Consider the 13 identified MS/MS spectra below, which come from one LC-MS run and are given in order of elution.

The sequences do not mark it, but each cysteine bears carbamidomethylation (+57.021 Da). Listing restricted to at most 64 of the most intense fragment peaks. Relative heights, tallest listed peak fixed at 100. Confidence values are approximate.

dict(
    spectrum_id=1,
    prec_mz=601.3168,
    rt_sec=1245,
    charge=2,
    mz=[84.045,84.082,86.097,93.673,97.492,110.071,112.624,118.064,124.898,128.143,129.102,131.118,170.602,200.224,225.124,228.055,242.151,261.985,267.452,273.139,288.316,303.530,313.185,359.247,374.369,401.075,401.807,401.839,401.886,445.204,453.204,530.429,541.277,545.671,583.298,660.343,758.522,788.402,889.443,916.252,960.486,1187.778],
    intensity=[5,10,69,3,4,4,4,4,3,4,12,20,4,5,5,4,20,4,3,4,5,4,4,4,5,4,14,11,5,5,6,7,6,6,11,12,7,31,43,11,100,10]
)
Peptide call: IQATGASVQNGR, probability 90%
Explained intensity: 57%
From protein: PPM-type phosphatase domain-containing protein (A0A5K4F0L3)
Residues: 222-233
Observed mass: 1200.619 Da
Assigned peaks: 960.49 is y10; 86.10 is Imm-L/I; 889.44 is y9; 788.40 is y8; 242.15 is b2; 660.34 is y6; 84.05 is Imm-Q-17; 225.12 is b2-17; 313.19 is b3

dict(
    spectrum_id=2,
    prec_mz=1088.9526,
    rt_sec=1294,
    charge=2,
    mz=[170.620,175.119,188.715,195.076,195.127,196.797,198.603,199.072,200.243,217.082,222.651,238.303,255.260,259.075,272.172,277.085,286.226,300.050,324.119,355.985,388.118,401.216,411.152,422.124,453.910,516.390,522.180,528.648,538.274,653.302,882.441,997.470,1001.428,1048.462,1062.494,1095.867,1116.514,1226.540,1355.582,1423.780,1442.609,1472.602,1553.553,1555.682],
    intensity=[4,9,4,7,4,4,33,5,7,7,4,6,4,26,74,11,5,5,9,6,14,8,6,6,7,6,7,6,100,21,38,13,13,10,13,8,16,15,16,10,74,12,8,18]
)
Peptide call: EM(ox)ESELSENDDTKDHEPR, probability 99%
Explained intensity: 66%
From protein: dTMP kinase (C4PXA6)
Residues: 178-195
Observed mass: 2175.891 Da
Assigned peaks: 538.27 is y4; 272.17 is y2; 1442.61 is y12; 882.44 is y7; 259.08 is b2-18; 653.30 is y5; 1555.68 is y13; 1355.58 is y11; 1226.54 is y10; 388.12 is b3-18; 997.47 is y8; 277.09 is b2; 175.12 is y1; 401.22 is y3; 217.08 is internal-ES; 199.07 is internal-ES-18

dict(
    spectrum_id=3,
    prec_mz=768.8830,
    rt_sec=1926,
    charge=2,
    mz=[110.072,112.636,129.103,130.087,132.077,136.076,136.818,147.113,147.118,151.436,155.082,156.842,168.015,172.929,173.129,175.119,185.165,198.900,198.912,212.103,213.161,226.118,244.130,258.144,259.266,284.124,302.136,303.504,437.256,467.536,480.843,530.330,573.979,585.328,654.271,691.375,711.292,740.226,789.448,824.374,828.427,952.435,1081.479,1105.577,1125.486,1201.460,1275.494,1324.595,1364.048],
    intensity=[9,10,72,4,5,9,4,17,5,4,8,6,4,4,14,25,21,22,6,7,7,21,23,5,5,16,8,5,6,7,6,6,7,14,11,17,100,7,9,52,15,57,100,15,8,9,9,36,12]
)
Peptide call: VLDKEQIGSMCTR, probability 99%
Explained intensity: 53%
From protein: 26S proteasome non-ATPase regulatory subunit 13 (C4QP66)
Residues: 352-364
Observed mass: 1535.751 Da
Assigned peaks: 1081.48 is y9; 711.29 is y6; 952.44 is y8; 824.37 is y7; 1324.60 is y11; 175.12 is y1; 244.13 is internal-DK; 185.17 is a2; 585.33 is b5; 654.27 is y5; 213.16 is b2; 258.14 is internal-KE

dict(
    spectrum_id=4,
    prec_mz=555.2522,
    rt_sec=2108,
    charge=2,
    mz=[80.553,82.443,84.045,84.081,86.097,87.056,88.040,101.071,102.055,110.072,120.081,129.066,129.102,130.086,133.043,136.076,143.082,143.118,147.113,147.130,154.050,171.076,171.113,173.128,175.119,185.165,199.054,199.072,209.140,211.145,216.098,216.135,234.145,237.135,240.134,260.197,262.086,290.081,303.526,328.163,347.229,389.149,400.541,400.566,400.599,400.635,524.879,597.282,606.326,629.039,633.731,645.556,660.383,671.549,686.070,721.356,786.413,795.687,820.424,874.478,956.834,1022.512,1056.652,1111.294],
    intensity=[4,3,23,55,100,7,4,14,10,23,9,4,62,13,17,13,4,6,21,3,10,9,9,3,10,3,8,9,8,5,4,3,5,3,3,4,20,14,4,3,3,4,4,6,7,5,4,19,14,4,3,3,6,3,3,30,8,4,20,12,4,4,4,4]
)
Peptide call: CEVDMNTLK, probability 99%
Explained intensity: 59%
Observed mass: 1108.490 Da
Assigned peaks: 86.10 is Imm-L/I; 129.10 is y1-18; 84.08 is Imm-K-17; 721.36 is y6; 84.05 is Imm-E-18; 147.11 is y1; 262.09 is a2; 820.42 is y7; 133.04 is a1; 290.08 is b2; 606.33 is y5; 130.09 is y1-17; 102.06 is Imm-E; 87.06 is Imm-N; 389.15 is b3; 260.20 is y2; 88.04 is Imm-D

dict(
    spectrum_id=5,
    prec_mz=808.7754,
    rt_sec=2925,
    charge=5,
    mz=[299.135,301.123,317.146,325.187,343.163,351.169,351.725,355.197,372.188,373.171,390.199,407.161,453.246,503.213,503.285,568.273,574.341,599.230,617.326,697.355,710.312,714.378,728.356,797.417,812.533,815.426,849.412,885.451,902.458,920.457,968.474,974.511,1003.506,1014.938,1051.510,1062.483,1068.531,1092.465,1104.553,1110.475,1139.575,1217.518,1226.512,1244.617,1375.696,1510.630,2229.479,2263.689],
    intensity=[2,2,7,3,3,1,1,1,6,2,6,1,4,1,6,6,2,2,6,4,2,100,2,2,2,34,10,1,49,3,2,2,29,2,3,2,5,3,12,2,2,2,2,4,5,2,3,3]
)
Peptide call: SQTDAGDLHHGSYSVLDDEDHIGSQLSATTSTPNLQDK, probability 90%
Explained intensity: 81%
From protein: Galectin domain-containing protein (A0A3Q0KNB5)
Residues: 323-360
Observed mass: 4038.841 Da
Assigned peaks: 714.38 is y6; 902.46 is y8; 815.43 is y7; 1003.51 is y9; 1104.55 is y10; 317.15 is b3; 617.33 is y5; 568.27 is internal-PNLQD; 390.20 is y3; 503.29 is y4; 372.19 is y3-18; 1375.70 is y13; 697.36 is y6-17; 1244.62 is y12-18; 453.25 is internal-PNLQ; 325.19 is internal-PNL; 373.17 is y3-17; 299.14 is b3-18; 797.42 is y7-18; 503.21 is b5

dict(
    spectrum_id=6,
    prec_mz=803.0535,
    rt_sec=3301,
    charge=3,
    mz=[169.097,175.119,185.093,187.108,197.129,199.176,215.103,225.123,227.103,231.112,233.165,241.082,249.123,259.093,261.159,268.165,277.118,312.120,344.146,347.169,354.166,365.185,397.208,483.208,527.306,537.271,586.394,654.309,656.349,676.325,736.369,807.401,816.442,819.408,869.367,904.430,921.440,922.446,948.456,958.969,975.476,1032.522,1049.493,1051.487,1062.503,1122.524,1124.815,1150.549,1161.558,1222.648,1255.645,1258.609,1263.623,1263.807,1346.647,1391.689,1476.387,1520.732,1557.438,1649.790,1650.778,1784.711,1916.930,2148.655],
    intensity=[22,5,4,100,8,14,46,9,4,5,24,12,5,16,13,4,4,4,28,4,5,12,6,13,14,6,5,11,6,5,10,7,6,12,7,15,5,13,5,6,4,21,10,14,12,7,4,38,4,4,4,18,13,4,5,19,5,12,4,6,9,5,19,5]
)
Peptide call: DVEFPAVEEQITTEYESHRK, probability 99%
Explained intensity: 56%
From protein: Putative rhoptry associated membrane antigen (A0A3Q0KHA7)
Residues: 406-425
Observed mass: 2406.139 Da
Assigned peaks: 187.11 is a2; 215.10 is b2; 1150.55 is y9; 344.15 is b3; 169.10 is internal-PA; 1916.93 is y16; 1391.69 is y11; 259.09 is internal-EE; 527.31 is y4; 1263.62 is y10; 1520.73 is y12; 241.08 is internal-EE-18; 819.41 is y6; 654.31 is internal-PAVEEQ; 1049.49 is y8; 1122.52 is b19-17(2+); 397.21 is internal-PAVE; 1649.79 is y13; 958.97 is y16(2+); 656.35 is y5; 249.12 is internal-EF-28; 948.46 is y7; 277.12 is internal-EF; 268.17 is internal-PAV
Further peaks fit a co-eluting peptide: FLSPESEDDVNILK, 2+, precursor 803.41. Ions: 261.16 is b2; 586.39 is y5; 816.44 is y7; 1032.52 is y9; 1161.56 is y10; 1258.61 is y11

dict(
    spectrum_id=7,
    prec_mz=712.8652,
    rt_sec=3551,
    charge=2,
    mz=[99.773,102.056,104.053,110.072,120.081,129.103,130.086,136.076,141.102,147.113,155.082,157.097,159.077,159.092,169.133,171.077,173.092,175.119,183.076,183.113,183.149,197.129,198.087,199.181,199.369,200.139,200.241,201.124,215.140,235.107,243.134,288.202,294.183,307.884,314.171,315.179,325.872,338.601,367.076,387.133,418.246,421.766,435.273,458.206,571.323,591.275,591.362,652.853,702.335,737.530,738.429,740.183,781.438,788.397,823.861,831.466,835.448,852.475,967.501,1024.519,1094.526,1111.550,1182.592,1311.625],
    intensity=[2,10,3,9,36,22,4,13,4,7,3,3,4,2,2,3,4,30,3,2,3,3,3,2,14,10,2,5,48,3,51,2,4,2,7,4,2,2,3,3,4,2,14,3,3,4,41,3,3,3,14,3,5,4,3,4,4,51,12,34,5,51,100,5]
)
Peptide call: IEASGDNFGVFLR, probability 99%
Explained intensity: 76%
Observed mass: 1423.716 Da
Assigned peaks: 1182.59 is y11; 243.13 is b2; 852.48 is y7; 1111.55 is y10; 215.14 is a2; 591.36 is y5; 120.08 is Imm-F; 1024.52 is y9; 175.12 is y1; 129.10 is internal-GV-28; 738.43 is y6; 435.27 is y3; 967.50 is y8; 102.06 is Imm-E; 314.17 is b3; 1094.53 is y10-17; 1311.63 is y12; 159.08 is internal-AS; 835.45 is y7-17; 418.25 is y3-17; 157.10 is internal-GV; 288.20 is y2

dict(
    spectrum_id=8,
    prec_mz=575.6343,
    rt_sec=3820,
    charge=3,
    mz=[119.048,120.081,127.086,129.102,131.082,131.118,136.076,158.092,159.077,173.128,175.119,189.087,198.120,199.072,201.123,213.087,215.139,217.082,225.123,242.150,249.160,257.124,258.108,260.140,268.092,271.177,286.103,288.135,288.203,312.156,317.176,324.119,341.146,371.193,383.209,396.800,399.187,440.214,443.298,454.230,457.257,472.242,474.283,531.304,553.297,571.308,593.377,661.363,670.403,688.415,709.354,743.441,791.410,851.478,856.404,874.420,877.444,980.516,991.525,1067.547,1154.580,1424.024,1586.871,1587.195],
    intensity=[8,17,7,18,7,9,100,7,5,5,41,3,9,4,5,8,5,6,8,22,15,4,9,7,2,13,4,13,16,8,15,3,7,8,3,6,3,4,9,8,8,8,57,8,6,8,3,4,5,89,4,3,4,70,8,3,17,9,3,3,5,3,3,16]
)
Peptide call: LQETVSSEYITWLR, probability 99%
Explained intensity: 70%
Observed mass: 1723.881 Da
Assigned peaks: 136.08 is Imm-Y; 688.42 is y5; 851.48 is y6; 474.28 is y3; 175.12 is y1; 242.15 is b2; 288.20 is y2; 271.18 is y2-17; 288.14 is internal-TW; 258.11 is internal-QE; 980.52 is y7; 472.24 is b4; 571.31 is b5; 454.23 is b4-18; 371.19 is b3; 225.12 is b2-17; 457.26 is y3-17; 856.40 is b8-18; 260.14 is internal-TW-28; 158.09 is y1-17; 553.30 is b5-18; 217.08 is internal-SE; 201.12 is internal-TV; 670.40 is y5-18; 173.13 is internal-TV-28; 215.14 is internal-IT; 1154.58 is y9; 199.07 is internal-SE-18; 1067.55 is y8; 874.42 is b8; 189.09 is internal-SE-28

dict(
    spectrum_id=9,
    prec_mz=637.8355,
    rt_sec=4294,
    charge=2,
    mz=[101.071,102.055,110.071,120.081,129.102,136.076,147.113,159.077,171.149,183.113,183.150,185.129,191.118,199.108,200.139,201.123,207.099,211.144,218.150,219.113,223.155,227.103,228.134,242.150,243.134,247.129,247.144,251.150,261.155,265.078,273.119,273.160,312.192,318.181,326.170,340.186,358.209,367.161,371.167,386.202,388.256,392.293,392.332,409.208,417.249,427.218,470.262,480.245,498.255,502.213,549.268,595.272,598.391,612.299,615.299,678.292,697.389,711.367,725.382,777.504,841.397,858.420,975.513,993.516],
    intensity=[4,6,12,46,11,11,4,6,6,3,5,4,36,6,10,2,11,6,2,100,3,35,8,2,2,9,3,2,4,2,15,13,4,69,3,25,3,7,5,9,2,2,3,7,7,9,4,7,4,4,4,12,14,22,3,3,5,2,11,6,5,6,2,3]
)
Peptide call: AFVVPEISANLD, probability 90%
Explained intensity: 68%
From protein: 26S proteasome complex subunit SEM1 (G4VJ62)
Residues: 85-96
Observed mass: 1273.656 Da
Assigned peaks: 219.11 is b2; 318.18 is b3; 120.08 is Imm-F; 191.12 is a2; 227.10 is internal-PE; 340.19 is internal-PEI; 612.30 is internal-PEISAN; 273.12 is internal-SAN; 200.14 is internal-NL-28; 386.20 is internal-ISAN; 427.22 is internal-PEIS; 247.13 is y2; 228.13 is internal-NL; 417.25 is b4; 199.11 is internal-PE-28; 159.08 is internal-SA; 102.06 is Imm-E; 858.42 is y8; 841.40 is y8-17; 498.26 is internal-PEISA; 502.21 is y5-17; 183.11 is internal-IS-18; 247.14 is internal-FV; 326.17 is internal-VPE; 615.30 is y6-17; 201.12 is internal-IS; 243.13 is internal-EI

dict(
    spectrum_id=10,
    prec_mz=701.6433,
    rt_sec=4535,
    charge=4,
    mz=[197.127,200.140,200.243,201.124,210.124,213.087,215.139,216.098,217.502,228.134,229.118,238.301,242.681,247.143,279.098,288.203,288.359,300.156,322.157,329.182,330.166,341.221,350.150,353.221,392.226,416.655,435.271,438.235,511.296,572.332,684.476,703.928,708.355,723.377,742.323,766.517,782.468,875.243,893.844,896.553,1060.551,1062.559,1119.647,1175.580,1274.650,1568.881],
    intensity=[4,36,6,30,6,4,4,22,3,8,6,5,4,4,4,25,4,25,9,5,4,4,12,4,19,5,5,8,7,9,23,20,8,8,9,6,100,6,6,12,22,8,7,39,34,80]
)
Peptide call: QVLDTSKYWYLPGISRPDVIALLR, probability 90%
Explained intensity: 40%
Observed mass: 2802.544 Da
Assigned peaks: 782.47 is y7-17; 200.14 is a2; 288.20 is y2; 684.48 is y6; 1060.55 is b18(2+); 703.93 is y13(2+); 896.55 is y8; 228.13 is b2; 438.24 is b4-18; 511.30 is internal-PGISR; 210.12 is b2-18; 341.22 is b3; 330.17 is internal-LDT

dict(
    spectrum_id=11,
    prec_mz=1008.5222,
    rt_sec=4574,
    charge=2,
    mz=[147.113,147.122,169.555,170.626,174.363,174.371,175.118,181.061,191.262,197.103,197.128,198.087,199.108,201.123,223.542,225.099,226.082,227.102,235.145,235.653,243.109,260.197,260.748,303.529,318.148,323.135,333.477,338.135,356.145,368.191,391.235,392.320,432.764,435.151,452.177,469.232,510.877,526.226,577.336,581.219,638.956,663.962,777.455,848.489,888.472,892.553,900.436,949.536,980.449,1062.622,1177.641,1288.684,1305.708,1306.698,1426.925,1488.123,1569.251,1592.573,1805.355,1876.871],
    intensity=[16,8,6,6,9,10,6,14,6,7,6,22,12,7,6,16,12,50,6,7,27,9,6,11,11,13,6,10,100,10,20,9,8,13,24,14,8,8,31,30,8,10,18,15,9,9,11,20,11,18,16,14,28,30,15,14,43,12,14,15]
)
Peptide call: QNPEEIQDLTASISVMLK, probability 99%
Explained intensity: 50%
From protein: HAMP domain-containing protein (A0A5K4F9F2)
Residues: 14-31
Observed mass: 2015.030 Da
Assigned peaks: 356.15 is internal-PEE; 577.34 is y5; 581.22 is b5-17; 1305.71 is y12; 243.11 is b2; 452.18 is b4-17; 949.54 is y9; 391.24 is y3; 1062.62 is y10; 777.46 is y7; 1177.64 is y11; 147.11 is y1; 225.10 is b2-18; 848.49 is y8; 1288.68 is y12-17; 469.23 is internal-PEEI; 323.14 is b3-17; 226.08 is b2-17; 318.15 is internal-SVM; 338.14 is internal-PEE-18; 260.20 is y2

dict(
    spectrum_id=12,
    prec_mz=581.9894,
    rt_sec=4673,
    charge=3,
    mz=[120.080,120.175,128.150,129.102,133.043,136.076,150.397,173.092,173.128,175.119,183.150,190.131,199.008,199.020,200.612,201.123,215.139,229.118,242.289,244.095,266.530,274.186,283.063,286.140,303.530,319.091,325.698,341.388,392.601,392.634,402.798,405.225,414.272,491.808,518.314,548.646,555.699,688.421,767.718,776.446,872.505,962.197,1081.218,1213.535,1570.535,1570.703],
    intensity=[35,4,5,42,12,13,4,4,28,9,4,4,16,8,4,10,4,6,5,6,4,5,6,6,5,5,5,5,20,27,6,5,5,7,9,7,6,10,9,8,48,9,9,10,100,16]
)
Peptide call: SLLDLGLCPSAVIMVR, probability 90%
Explained intensity: 25%
From protein: Ubx6(Yeast)-related (G4VBJ2)
Residues: 286-301
Observed mass: 1742.946 Da
Assigned peaks: 872.51 is y8; 173.13 is a2; 133.04 is Imm-C(cam); 201.12 is b2; 688.42 is y6; 518.31 is y4; 175.12 is y1; 286.14 is internal-DLG; 405.23 is y3; 274.19 is y2

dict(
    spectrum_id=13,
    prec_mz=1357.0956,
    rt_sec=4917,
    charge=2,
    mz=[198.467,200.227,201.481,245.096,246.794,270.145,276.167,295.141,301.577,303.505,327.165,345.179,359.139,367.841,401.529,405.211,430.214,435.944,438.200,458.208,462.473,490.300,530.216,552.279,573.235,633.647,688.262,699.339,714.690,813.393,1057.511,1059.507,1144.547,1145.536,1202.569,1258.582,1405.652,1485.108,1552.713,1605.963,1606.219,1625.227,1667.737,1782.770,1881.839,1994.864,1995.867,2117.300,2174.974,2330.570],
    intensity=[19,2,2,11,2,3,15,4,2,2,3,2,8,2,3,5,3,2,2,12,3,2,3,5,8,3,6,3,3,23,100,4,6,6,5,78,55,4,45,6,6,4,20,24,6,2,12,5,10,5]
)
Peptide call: STVGEPM(ox)NVDDFFGGSPFGGFFETR, probability 99%
Explained intensity: 80%
From protein: DnaJ homolog subfamily B member 13 (G4VQD2)
Residues: 118-142
Observed mass: 2712.177 Da
Assigned peaks: 1057.51 is y9; 1258.58 is y12; 1405.65 is y13; 1552.71 is y14; 1782.77 is y16; 813.39 is y7; 1667.74 is y15; 276.17 is y2; 458.21 is internal-PM(ox)NV; 1995.87 is y18; 245.10 is internal-PM(ox); 573.24 is internal-PM(ox)NVD; 359.14 is internal-PM(ox)N; 688.26 is internal-PM(ox)NVDD; 1881.84 is y17; 1144.55 is y10; 405.21 is y3; 552.28 is y4; 699.34 is y5; 270.15 is b3-18; 327.17 is b4-18; 345.18 is b4

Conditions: Source organism: Schistosoma mansoni. Sample details: material: esophageal fragment; time: adult, 45 days after mouse infection. Proteins were digested with trypsin.